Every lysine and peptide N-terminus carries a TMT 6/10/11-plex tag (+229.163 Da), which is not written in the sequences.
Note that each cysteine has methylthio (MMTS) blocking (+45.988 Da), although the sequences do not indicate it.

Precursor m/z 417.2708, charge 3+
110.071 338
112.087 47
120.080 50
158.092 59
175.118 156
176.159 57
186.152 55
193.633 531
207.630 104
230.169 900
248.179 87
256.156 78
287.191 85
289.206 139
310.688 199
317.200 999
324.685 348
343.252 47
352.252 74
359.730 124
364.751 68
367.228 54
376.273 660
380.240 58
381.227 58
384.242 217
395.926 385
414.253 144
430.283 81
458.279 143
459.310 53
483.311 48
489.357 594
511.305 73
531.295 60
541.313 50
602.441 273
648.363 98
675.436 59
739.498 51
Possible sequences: {"SPPHLIK": "85%", "SPPHLLK": "15%"}
The I/L forms fit the peaks equally well.
Chemical formula: C53[13C]8H102N12[15N]2O13; Calculated monoisotopic mass: 1248.7960 Da; Precursor mass error: -4.3 ppm; Bond coverage: 6 of 6; Order not shown by the fragments: none
Fragment ions (first sequence): y1 at 376.273; y2 at 489.357; y3 at 602.441; y4 at 739.498; b1 at 317.200; b2 at 414.253; b3 at 511.305; b4 at 648.363; b4(2+) at 324.685; b5(2+) at 381.227; a1 at 289.206; a3 at 483.311; imm. H at 110.071; whole tag at 230.169

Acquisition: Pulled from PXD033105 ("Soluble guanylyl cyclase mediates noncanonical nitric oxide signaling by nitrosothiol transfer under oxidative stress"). Organisms in this study: Mus musculus and Rattus norvegicus. Proteolysis was carried out with trypsin. These spectra were measured on Q Exactive HF.